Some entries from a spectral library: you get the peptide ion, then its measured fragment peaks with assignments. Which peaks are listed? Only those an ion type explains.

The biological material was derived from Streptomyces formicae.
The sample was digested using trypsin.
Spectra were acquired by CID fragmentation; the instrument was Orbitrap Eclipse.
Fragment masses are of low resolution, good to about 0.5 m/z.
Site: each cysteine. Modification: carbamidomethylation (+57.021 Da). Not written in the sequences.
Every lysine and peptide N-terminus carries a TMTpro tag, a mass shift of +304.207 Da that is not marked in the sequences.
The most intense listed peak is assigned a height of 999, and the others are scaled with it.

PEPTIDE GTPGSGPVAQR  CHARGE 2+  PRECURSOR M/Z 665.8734
(362.23 : 116) "b1"
(374.23 : 54) "y3"
(463.28 : 457) "b2"
(560.36 : 61) "b3"
(627.47 : 76) "y6"
(656.85 : 999) "prec-H2O 2+"
(704.42 : 87) "b5"
(761.38 : 75) "b6"
(868.48 : 754) "y9"
(869.29 : 65) "y9 iso1"
(957.56 : 170) "b8"
(969.54 : 135) "y10"
(1028.56 : 133) "b9"
(1156.56 : 241) "b10"
(1157.62 : 87) "b10 iso1"
Confidence in the match: 0.99

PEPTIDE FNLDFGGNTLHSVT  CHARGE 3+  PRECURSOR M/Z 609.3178
(566.27 : 27) "b2"
(574.28 : 25) "y11 2+"
(679.42 : 25) "b3"
(794.47 : 108) "b4"
(795.33 : 64) "b4 iso1"
(853.90 : 999) "b13 2+"
(885.41 : 36) "y9"
Confidence in the match: 0.99

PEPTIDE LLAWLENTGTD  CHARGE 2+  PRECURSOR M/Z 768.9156
(489.13 : 112) "y5-H2O"
(507.20 : 85) "y5"
(531.37 : 130) "b2"
(602.40 : 132) "b3"
(636.30 : 130) "y6"
(749.29 : 85) "y7"
(759.91 : 999) "prec-H2O 2+"
(788.44 : 217) "b4"
(901.63 : 225) "b5"
(935.48 : 112) "y8"
(1030.59 : 393) "b6"
(1031.52 : 82) "b6 iso1"
(1101.51 : 229) "y10-H2O"
(1144.63 : 156) "b7"
(1245.68 : 220) "b8"
Confidence in the match: 0.99